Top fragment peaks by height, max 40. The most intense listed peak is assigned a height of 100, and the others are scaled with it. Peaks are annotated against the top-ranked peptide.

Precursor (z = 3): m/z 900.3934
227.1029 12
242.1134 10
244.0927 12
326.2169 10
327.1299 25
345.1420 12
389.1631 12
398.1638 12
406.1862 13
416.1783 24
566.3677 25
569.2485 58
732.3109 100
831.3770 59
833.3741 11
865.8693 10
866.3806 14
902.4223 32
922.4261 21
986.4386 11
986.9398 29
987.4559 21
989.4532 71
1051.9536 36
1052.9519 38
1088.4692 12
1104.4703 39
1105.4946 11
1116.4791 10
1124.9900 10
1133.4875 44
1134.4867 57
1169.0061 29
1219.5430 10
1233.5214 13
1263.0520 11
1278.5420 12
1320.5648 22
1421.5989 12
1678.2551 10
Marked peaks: none
Candidates, best first: none found
Precursor neutral mass: 2698.158 Da

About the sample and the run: The proteins had been digested by trypsin. Peptides were fragmented with HCD and the spectra were recorded on Q Exactive.